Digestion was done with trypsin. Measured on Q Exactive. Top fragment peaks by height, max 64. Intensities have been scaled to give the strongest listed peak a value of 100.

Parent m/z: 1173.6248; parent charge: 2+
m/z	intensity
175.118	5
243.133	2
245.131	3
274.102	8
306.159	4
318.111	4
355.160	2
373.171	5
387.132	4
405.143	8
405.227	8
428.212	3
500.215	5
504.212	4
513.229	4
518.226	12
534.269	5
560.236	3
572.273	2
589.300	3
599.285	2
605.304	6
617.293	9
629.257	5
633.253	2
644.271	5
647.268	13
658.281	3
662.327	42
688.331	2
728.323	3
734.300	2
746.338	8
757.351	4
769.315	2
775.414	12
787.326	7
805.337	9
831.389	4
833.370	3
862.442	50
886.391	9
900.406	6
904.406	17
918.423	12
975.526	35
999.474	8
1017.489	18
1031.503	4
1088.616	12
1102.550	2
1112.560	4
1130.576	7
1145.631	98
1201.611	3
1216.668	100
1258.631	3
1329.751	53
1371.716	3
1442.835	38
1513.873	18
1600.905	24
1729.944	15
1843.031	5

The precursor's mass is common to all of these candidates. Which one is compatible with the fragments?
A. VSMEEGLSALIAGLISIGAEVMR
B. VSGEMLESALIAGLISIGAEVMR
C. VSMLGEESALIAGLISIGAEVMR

B - VSGEMLESALIAGLISIGAEVMR. Compare the matched b and y ions: 25 for A, 29 for B and 26 for C.

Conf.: 99%
Labelled peaks:
mz,ion
1216.67,y12
1145.63,y11
1329.75,y13
862.44,y8
662.33,y6
1442.84,y14
975.53,y9
1600.91,y16
1513.87,y15
1017.49,b10
904.41,b9
1729.94,y17
1088.62,y10
775.41,y7
886.39,b9-H2O
617.29,b6
405.14,int SGEM
405.23,y3
746.34,b7
274.10,int SGE
999.47,b10-H2O
1130.58,b11
605.30,y5
175.12,y1
1843.03,y18
373.17,b4
534.27,y4
504.21,b5
1112.56,b11-H2O
306.16,y2
318.11,int GEM
1201.61,b12
728.32,b7-H2O
245.13,int ML
1371.72,b14
1258.63,b13
589.30,a6
833.37,b8
599.29,b6-H2O
243.13,int LE
355.16,b4-H2O